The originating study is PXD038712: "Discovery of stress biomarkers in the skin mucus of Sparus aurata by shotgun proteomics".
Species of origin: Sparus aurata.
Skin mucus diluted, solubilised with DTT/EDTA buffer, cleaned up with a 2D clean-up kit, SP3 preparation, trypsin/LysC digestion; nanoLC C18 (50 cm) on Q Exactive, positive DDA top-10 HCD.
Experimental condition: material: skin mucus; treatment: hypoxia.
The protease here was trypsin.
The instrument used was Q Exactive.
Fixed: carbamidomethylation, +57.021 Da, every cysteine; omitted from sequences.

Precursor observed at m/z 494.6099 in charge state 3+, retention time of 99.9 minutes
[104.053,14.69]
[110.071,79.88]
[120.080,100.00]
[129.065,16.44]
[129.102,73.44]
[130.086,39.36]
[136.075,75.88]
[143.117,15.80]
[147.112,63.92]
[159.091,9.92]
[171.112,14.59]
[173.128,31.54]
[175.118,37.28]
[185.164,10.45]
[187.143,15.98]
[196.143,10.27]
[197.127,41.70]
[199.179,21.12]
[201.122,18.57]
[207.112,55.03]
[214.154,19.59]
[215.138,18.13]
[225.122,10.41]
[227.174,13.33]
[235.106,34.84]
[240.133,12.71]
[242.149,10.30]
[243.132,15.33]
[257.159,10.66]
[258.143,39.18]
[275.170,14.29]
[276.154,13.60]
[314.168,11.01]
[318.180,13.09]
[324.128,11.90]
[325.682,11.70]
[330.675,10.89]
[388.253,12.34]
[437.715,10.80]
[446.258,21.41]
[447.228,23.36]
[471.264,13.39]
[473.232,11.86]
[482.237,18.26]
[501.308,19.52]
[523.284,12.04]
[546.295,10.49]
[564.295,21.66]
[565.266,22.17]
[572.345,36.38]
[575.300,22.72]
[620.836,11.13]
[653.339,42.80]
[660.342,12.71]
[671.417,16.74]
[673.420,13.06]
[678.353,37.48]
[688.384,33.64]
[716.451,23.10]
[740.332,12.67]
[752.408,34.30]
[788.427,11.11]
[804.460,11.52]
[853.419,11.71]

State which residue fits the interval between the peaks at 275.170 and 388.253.
The observed gap, 113.083, agrees with the residue mass of leucine or isoleucine (L/I), 113.084.

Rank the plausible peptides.
1. QLLGEHMTAILQK, 0.99

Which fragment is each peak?
110.071 is imm H, 129.102 is y1-H2O, 147.112 is y1, 130.086 is y1-NH3, 258.143 is y2-NH3, 678.353 is b6, 564.295 is y10++, 214.154 is a2, 482.237 is b9-H2O++, 104.053 is imm M, 275.170 is y2, 471.264 is y8++, 673.420 is y6, 660.342 is b6-H2O, 388.253 is y3, 523.284 is b5-H2O, 324.128 is internal GEH, 804.460 is y7, 620.836 is y11++, 330.675 is b6-H2O++, 257.159 is y2-H2O, 225.122 is b2-NH3, 242.149 is b2
Another precursor seems to contribute: IGHQELILEAVEK [z=3] - 171.112 is b2, 276.154 is y2, 446.258 is y4, 565.266 is b5, 575.300 is y5, 688.384 is y6